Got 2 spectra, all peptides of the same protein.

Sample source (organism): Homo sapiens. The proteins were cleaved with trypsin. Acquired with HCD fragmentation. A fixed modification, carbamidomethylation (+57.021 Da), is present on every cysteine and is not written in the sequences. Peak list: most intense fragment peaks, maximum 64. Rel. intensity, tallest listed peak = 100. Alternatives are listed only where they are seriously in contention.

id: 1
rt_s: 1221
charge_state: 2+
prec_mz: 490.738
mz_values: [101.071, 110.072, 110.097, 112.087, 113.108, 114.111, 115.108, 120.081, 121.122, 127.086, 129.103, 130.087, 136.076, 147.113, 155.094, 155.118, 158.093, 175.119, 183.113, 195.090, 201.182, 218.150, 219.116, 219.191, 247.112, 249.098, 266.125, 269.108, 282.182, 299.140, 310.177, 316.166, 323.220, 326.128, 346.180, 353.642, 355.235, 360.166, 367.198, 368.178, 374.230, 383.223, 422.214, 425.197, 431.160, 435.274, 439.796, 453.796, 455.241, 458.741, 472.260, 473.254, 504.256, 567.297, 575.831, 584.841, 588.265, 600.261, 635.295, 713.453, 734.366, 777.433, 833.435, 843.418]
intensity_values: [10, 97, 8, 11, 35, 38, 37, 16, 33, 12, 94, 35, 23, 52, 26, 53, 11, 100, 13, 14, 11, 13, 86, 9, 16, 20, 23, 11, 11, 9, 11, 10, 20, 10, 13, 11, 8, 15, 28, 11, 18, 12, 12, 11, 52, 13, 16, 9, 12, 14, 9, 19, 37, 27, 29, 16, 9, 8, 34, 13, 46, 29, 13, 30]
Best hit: M[Oxidation]VVMHGYK, 99%
Labelled peaks:
- immonium H, 110.072
- y(1)-H2O+, 129.103
- y(1)-NH3+, 130.087
- immonium Y, 136.076
- y(1)+, 147.113
- b(2)-CH4SO+, 183.113
- a(2)+, 219.116
- b(2)+, 247.112
- b(3)-CH4SO+, 282.182
- y(2)+, 310.177
- int(MHG), 326.128
- b(3)+, 346.180
- y(3)+, 367.198
- int(VMH), 368.178
- int(VMHG), 425.197
- prec-CH4SO++, 458.741
- y(4)+, 504.256
- y(5)+, 635.295
- y(6)+, 734.366
- y(7)+, 833.435

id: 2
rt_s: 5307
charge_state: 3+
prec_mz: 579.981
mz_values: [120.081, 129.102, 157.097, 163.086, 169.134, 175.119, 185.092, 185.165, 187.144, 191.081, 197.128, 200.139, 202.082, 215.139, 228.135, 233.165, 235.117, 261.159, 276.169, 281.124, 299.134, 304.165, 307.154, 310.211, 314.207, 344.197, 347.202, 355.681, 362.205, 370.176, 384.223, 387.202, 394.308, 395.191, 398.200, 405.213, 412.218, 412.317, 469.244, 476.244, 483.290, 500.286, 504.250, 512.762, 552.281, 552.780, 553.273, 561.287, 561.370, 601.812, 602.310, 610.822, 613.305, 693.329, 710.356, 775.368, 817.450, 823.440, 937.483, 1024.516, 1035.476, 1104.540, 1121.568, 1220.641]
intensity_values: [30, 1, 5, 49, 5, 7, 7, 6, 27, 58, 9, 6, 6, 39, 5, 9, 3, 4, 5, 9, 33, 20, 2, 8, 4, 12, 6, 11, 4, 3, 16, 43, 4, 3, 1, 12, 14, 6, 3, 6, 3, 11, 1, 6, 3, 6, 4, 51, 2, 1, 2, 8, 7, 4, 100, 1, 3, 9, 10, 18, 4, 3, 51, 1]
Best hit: [Carbamyl]-FITLVPSNLPHEATR, 99%
Labelled peaks:
- immonium F, 120.081
- int(PS-CO), 157.097
- a(1)+, 163.086
- int(VP-CO), 169.134
- y(1)+, 175.119
- int(PS), 185.092
- int(IT-CO), 187.144
- b(1)+, 191.081
- int(VP), 197.128
- int(NL-CO), 200.139
- int(SN), 202.082
- int(IT), 215.139
- int(NL), 228.135
- int(PH), 235.117
- y(2)+, 276.169
- int(PSN-H2O), 281.124
- int(PSN), 299.134
- b(2)+, 304.165
- y(5)++, 307.154
- int(LVP), 310.211
- int(TLV), 314.207
- y(3)+, 347.202
- y(6)++, 355.681
- b(3)-H2O+, 387.202
- int(VPSN), 398.200
- b(3)+, 405.213
- int(PSNL), 412.218
- y(8)++, 469.244
- y(4)+, 476.244
- b(4)-H2O+, 500.286
- y(9)-NH3++, 504.250
- y(9)++, 512.762
- y(10)-H2O++, 552.281
- y(10)-NH3++, 552.780
- y(10)++, 561.287
- y(11)-H2O++, 601.812
- y(11)-NH3++, 602.310
- y(11)++, 610.822
- y(5)+, 613.305
- y(6)-NH3+, 693.329
- y(6)+, 710.356
- y(7)+, 823.440
- y(8)+, 937.483
- y(9)+, 1024.516
- y(10)-NH3+, 1104.540
- y(10)+, 1121.568
- y(11)+, 1220.641

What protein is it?
Cytochrome P450 2E1 (CYP2E1, P05181).

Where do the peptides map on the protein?
MVVMHGYK (77-84), FITLVPSNLPHEATR (360-374).

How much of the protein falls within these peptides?
23 of 493 residues; coverage 5%.